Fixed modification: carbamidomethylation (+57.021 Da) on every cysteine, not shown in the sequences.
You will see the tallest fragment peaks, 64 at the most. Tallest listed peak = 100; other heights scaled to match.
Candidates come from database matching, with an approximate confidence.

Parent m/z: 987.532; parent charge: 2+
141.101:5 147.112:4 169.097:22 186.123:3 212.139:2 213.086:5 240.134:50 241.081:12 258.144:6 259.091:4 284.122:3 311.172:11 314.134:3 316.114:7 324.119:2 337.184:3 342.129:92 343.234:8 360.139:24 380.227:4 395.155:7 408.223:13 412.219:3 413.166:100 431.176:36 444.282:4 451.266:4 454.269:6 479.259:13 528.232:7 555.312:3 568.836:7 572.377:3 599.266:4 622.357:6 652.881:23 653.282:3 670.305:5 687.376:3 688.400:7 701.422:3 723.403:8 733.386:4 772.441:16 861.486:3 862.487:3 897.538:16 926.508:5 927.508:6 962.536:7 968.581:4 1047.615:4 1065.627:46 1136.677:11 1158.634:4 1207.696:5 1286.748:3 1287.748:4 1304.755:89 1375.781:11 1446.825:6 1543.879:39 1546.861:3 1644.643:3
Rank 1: [+42.0106]-SETAPAAPAAPAPVEKTPVK 0.99
Calculated mass: 1973.0470 Da | Share of listed intensity explained: 88% | Taxon: Mus musculus | Measured neutral mass: 1973.049 Da
Fragment matches:
y1: 147.112
y3: 343.234
y4: 444.282
y5: 572.377
y6: 701.422
y8: 897.538
y9: 968.581
y10: 1065.627
y11: 1136.677
y11^2: 568.836
y12: 1207.696
y13: 1304.755
y13^2: 652.881
y14: 1375.781
y14^2: 688.400
y15: 1446.825
y16: 1543.879
y16^2: 772.441
b2: 259.091
b3: 360.139
b4: 431.176
b5: 528.232
b6: 599.266
b7: 670.305
y10-H2O: 1047.615
y13-H2O: 1286.748
b2-H2O: 241.081
b3-H2O: 342.129
b4-H2O: 413.166
internal-AP-CO: 141.101
internal-AP: 169.097
internal-APA: 240.134
internal-EK: 258.144
internal-APAA: 311.172
internal-PAAP: 337.184
internal-PAAPA: 408.223
internal-PAAPAA: 479.259
internal-PVEKT: 555.312
internal-PAPVEK: 622.357
y13-H2O iso1: 1287.748

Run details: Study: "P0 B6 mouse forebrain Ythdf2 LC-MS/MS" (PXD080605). The sample was prepared from Mus musculus. Enzyme: trypsin. Mass spectrometer Q Exactive Plus, fragmentation HCD.